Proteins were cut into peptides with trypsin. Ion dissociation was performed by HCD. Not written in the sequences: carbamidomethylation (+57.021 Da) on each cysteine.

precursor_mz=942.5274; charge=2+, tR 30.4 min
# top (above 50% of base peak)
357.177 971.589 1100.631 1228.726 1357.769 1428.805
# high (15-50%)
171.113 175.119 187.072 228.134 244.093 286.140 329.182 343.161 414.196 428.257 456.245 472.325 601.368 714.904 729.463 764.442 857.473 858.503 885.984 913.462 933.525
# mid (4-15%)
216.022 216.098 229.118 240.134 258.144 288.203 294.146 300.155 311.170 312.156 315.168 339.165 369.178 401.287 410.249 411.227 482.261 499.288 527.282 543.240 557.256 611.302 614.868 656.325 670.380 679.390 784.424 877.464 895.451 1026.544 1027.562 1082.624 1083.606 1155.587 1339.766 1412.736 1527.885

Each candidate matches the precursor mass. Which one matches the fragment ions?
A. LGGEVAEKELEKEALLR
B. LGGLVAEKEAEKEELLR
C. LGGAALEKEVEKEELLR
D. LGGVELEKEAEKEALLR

Answer A: LGGEVAEKELEKEALLR.

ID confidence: high, 99%
Identified fragments:
y(1) +R: 175.119
y(2) +L: 288.203
y(3) +L: 401.287
y(4) +A: 472.325
y(5) +E: 601.368
y(6) +K: 729.463
y(7) +E: 858.503
y(8) +L: 971.589
y(9) +E: 1100.631
y(10) +K: 1228.726
y(10)^2: 614.868
y(11) +E: 1357.769
y(11)^2: 679.390
y(12) +A: 1428.805
y(12)^2: 714.904
y(13) +V: 1527.885
y(13)^2: 764.442
y(15)^2 +GE: 857.473
y(16)^2 +G: 885.984
b(2) +LG: 171.113
b(3) +G: 228.134
b(4) +E: 357.177
b(5) +V: 456.245
b(6) +A: 527.282
b(7) +E: 656.325
b(8) +K: 784.424
b(9) +E: 913.462
b(10) +L: 1026.544
b(11) +E: 1155.587
b(13) +KE: 1412.736
y(9)-18: 1082.624
y(9)-17: 1083.606
y(11)-18: 1339.766
y(11)-18^2: 670.380
y(16)-17^2: 877.464
b(4)-18: 339.165
b(9)-18: 895.451
a(4): 329.182
a(6): 499.288
precursor-18^2: 933.525
int. GE: 187.072
int. EV: 229.118
int. EK-18: 240.134
int. GGE: 244.093
int. EK: 258.144
int. GEV: 286.140
int. EVA: 300.155
int. GGEV: 343.161